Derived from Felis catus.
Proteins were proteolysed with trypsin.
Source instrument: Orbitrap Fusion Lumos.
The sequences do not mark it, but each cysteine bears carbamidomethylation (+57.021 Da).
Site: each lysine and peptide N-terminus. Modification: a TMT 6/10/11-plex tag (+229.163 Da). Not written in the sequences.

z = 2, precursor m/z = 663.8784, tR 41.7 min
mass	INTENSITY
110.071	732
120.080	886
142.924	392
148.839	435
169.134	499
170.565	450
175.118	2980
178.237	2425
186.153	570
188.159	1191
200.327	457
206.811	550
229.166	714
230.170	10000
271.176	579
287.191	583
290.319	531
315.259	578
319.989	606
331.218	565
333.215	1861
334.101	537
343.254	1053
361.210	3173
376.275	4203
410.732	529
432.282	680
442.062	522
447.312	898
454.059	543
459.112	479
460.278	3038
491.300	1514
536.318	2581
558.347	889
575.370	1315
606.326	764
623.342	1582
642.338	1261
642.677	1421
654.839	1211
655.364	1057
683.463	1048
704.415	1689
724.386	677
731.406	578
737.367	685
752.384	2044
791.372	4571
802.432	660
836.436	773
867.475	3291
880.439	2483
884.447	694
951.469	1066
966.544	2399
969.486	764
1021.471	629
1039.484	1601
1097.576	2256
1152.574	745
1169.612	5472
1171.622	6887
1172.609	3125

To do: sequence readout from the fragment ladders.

The 2+ precursor at m/z 663.8784 corresponds to a neutral mass of 1325.742 Da.

y series, C-terminal residue first, counted from water plus a proton (19.018):
y1 376.275: +357.257 = K(+229.16)
y2 447.312: +71.037 = A
y3 575.370: +128.058 = Q
y4 704.415: +129.045 = E
y5 867.475: +163.060 = Y
y6 966.544: +99.069 = V
The whole peptide (MH+) lies 360.21 above the last y ion, matching M with the terminal +229.16

b ions, from the N-terminus, starting at a proton (1.007):
b1 361.210: +360.203 = M with the terminal +229.16
b2 460.278: +99.068 = V
b3 623.342: +163.064 = Y
b4 752.384: +129.042 = E
b5 880.439: +128.055 = Q
Spacing between the final b ion and MH+ minus water: 428.30 = a gap, perhaps A + K(+229.16)

Match: MVYEQAK, calculated mass 1325.742 Da.

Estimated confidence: 99%
Peak assignments: cleaved tag (230.170), a1 (333.215), b1 (361.210), y1 (376.275), a2 (432.282), y2 (447.312), b2 (460.278), y3-NH3 (558.347), y3 (575.370), b3 (623.342), prec-NH3++ (655.364), y4 (704.415), a4 (724.386), b4 (752.384), y5 (867.475), b5 (880.439), y6 (966.544)